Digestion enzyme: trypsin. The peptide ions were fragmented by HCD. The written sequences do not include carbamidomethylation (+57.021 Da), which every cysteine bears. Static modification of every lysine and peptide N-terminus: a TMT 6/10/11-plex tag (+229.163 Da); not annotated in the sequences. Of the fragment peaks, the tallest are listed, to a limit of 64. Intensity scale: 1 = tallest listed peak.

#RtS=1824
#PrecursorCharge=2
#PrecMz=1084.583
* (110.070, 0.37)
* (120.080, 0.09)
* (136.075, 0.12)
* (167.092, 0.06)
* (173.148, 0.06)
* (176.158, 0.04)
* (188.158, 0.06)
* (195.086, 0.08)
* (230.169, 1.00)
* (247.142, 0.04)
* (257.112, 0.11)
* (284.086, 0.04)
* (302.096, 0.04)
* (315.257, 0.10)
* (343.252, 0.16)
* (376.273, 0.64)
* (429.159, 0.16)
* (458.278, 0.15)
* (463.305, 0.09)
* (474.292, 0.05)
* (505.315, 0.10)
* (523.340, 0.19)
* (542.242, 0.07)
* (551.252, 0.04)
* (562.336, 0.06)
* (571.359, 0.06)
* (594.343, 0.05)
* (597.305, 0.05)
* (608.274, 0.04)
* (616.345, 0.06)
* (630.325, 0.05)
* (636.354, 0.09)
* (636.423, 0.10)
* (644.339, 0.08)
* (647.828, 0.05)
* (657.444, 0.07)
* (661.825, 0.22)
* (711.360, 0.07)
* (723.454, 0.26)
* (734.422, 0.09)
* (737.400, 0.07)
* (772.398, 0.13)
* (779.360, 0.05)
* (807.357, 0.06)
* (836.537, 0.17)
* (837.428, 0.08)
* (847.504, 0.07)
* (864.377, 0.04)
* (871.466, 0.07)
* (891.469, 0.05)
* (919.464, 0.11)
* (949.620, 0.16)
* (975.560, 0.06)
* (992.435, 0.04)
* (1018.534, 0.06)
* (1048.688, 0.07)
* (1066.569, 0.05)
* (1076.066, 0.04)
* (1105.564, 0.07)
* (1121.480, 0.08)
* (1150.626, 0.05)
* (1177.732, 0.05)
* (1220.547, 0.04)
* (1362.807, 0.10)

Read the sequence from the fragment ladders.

With a charge of 2+, the precursor at m/z 1084.583 amounts to 2167.151 Da as a neutral molecule.

y series, reading in from the C-terminus, initial value water plus a proton (19.018):
y1 376.273: +357.255 = K(+229.16)
y2 463.305: +87.032 = S
y3 594.343: +131.038 = M
y5 837.428: +243.085 = a gap, perhaps D + Q, or E + N, or G + W
y(n) 1150.626: +313.198 = a stretch that the mass alone does not identify
From the end of the y ladder to the whole peptide (MH+): 1017.53 = a stretch that the mass alone does not identify

b fragments, read from the N-terminus, starting with one proton (1.007):
b1 343.252: +342.245 = L/I with the terminal +229.16
b2 458.278: +115.026 = D
b(n) 644.339: +186.061 = a gap, perhaps W, or A + D, or E + G
b(n) 772.398: +128.059 = Q
b(n) 919.464: +147.066 = F
b(n) 1018.534: +99.070 = V
b(n) 1105.564: +87.030 = S

The complement of y 837.428 lies 226.17 from b 1105.564: maybe L/I + L/I

Combined: LD[gap 186.061]QFVS[gap 226.17][gap 243.085]MSK. These steps give only the mass of each gap. Leu and Ile weigh the same, so both are written L.

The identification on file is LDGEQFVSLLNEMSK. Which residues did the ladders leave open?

GE weighs 186.064, for the gap of 186.061.
LL weighs 226.168, for the gap of 226.17.
NE weighs 243.086, for the gap of 243.085.
Calculated mass 2167.160 Da; observed 2167.151 Da.

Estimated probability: 99%
Assignments:
120.080 imm F
230.169 tag ion
284.086 int DGE-H2O
302.096 int DGE
315.257 a1
343.252 b1
376.273 y1
458.278 b2
463.305 y2
594.343 y3
616.345 y9-H2O++
644.339 b4
772.398 b5
837.428 y5
891.469 a6
919.464 b6
1018.534 b7
1076.066 precursor-NH3++
1105.564 b8
1150.626 y8